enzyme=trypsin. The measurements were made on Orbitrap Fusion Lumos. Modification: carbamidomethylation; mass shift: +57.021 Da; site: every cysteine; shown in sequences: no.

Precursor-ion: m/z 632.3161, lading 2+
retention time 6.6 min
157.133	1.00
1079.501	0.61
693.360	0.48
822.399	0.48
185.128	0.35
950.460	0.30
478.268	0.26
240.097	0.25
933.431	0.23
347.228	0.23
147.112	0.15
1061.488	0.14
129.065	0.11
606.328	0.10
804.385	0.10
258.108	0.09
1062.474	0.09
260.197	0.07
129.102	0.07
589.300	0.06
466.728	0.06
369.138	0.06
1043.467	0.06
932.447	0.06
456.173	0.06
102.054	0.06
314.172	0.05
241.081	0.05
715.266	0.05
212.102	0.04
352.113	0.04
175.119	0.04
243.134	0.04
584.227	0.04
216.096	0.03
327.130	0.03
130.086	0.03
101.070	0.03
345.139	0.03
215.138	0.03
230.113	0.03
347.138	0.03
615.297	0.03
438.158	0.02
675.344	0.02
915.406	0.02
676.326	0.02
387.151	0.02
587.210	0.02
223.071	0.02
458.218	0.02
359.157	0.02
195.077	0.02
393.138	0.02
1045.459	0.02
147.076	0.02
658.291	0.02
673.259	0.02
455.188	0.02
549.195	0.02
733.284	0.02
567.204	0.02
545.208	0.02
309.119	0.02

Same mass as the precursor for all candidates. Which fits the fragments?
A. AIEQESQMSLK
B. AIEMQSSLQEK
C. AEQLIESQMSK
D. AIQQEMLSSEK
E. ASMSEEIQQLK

Select A (AIEQESQMSLK). Totals of matched b and y ions: 11 for A, 5 for B, 2 for C, 3 for D and 2 for E.

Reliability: very strong, 99%
Peak labels:
147.112  y1
260.197  y2
347.228  y3
478.268  y4
606.328  y5
693.360  y6
822.399  y7
950.460  y8
1079.501  y9
185.128  b2
314.172  b3
129.102  y1-H2O
130.086  y1-NH3
589.300  y5-NH3
675.344  y6-H2O
676.326  y6-NH3
804.385  y7-H2O
932.447  y8-H2O
933.431  y8-NH3
466.728  y8-H2O^2
1061.488  y9-H2O
1062.474  y9-NH3
157.133  a2
215.138  internal-IE-CO
216.096  internal-SQ
230.113  internal-EQ-CO
240.097  internal-EQ-H2O
243.134  internal-IE
258.108  internal-EQ
327.130  internal-QES-H2O
345.139  internal-QES
347.138  internal-SQM
369.138  internal-EQE-H2O
387.151  internal-EQE
101.070  immonium Q
102.054  immonium E